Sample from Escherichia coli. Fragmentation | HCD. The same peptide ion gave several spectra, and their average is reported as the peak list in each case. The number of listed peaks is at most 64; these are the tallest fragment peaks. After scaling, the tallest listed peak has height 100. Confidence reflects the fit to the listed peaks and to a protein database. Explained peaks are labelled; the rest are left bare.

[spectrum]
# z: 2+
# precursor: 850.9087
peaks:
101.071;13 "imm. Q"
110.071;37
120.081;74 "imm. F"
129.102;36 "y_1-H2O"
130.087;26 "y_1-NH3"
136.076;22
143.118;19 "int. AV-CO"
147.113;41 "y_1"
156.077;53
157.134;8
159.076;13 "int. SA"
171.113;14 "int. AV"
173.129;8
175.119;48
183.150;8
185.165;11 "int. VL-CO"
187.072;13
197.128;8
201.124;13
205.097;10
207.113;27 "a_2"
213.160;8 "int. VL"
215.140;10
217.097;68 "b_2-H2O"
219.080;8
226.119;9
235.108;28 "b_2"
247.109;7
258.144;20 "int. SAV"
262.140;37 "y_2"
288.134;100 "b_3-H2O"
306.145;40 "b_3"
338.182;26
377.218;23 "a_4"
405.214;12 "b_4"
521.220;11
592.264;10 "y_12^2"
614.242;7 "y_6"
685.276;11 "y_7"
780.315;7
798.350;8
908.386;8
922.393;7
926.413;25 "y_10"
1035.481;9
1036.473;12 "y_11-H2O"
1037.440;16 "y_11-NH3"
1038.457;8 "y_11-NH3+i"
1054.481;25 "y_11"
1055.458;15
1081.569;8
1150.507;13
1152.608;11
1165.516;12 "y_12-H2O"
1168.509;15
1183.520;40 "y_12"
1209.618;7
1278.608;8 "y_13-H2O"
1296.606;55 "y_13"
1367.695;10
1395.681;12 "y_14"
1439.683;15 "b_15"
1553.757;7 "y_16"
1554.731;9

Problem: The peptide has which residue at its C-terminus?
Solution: That is lysine (K).

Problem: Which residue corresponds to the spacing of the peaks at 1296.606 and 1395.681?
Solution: The spacing of 99.075 matches valine (V), whose residue mass is 99.068.

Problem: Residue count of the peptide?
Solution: 17 amino acid residues.

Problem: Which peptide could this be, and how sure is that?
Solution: FSAVLEQGAIAAGSDDK plus a sodium ion in place of a proton (+21.982 Da), site not determined - firm, 99%